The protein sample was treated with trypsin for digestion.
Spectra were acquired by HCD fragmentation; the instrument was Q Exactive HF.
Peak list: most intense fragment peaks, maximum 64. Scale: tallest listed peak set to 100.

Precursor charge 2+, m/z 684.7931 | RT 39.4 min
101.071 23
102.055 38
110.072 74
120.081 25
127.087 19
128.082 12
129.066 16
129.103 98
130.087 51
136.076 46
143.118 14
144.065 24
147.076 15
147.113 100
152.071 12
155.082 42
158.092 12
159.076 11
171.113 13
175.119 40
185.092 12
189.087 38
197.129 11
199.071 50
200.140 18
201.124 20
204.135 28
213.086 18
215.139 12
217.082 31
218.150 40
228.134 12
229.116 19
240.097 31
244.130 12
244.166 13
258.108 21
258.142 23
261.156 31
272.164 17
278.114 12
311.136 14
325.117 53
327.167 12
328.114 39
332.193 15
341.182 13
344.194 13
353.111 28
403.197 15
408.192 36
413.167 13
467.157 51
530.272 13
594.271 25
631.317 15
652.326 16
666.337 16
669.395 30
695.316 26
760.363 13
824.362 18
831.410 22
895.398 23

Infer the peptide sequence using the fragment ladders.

Since the precursor at m/z 684.7931 has charge 2+, its neutral mass is 1367.572 Da.

y series, read from the C-terminus, beginning at water plus a proton (19.018):
y1 147.113: +128.095 = K
y2 261.156: +114.043 = N
y3 408.192: +147.036 = M(+15.99)
y4 594.271: +186.079 = W
y5 695.316: +101.045 = T
y6 824.362: +129.046 = E
y7 895.398: +71.036 = A
Remainder from the last y ion to MH+: 473.18 = an open gap

What the steps support is (473.18 Da)AETWM[Oxidation]NK; they leave the rest open.

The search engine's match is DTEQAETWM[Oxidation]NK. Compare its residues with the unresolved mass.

473.18 Da is DTEQ, whose residues add up to 473.176.
Peptide mass: 1367.566 Da (calculated).

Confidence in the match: confident, 99%
Interpreted peaks:
101.07 → Q immonium
102.06 → E immonium
129.10 → y1-H2O
130.09 → y1-NH3
147.11 → y1
189.09 → a2
199.07 → b2-H2O
217.08 → b2
244.13 → y2-NH3
261.16 → y2
328.11 → b3-H2O
344.19 → y3-CH4SO
408.19 → y3
530.27 → y4-CH4SO
594.27 → y4
631.32 → y5-CH4SO
695.32 → y5
760.36 → y6-CH4SO
824.36 → y6
895.40 → y7